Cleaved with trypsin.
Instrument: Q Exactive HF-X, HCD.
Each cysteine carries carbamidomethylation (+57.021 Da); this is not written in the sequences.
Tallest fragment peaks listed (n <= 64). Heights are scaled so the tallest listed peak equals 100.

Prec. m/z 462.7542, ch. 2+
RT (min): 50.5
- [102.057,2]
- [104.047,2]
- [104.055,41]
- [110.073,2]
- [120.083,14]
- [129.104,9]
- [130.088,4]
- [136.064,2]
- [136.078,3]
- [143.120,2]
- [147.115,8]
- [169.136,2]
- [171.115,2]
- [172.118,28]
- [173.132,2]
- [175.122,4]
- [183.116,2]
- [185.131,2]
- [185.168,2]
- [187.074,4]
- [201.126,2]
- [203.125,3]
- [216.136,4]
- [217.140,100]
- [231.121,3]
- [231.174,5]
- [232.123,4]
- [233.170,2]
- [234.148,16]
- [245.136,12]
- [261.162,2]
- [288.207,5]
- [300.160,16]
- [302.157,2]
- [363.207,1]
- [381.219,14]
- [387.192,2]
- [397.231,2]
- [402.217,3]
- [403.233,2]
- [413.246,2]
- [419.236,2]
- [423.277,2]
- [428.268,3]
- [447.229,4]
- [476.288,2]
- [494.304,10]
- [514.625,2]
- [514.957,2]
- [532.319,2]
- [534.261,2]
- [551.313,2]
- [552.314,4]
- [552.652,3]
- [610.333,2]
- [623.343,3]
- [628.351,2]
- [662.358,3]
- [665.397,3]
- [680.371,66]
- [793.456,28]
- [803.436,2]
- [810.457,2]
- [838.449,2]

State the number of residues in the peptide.
Residue count: 8.

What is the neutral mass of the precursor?
The neutral mass is 923.494 Da, from (m/z − 1.00728) × 2.

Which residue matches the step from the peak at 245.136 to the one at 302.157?
That is a gap of 57.021, so it matches glycine (G) (residue mass 57.021).

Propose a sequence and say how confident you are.
1. MLGELFSK (near certain)

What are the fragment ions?
* 102.057 = E immonium
* 104.055 = M immonium
* 120.083 = F immonium
* 129.104 = y1-H2O
* 130.088 = y1-NH3
* 143.120 = internal LG-CO
* 147.115 = y1
* 171.115 = internal LG
* 187.074 = internal GE
* 216.136 = y2-H2O
* 217.140 = a2
* 233.170 = internal LF-CO
* 234.148 = y2
* 245.136 = b2
* 261.162 = internal LF
* 300.160 = internal LGE
* 302.157 = b3
* 363.207 = y3-H2O
* 381.219 = y3
* 397.231 = y7²⁺
* 413.246 = internal LGEL
* 447.229 = internal GELF
* 476.288 = y4-H2O
* 494.304 = y4
* 623.343 = y5
* 662.358 = y6-H2O
* 680.371 = y6
* 793.456 = y7

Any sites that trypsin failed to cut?
No, none.

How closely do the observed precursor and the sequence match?
theoretical_mz=462.7466; error=+16.4 ppm.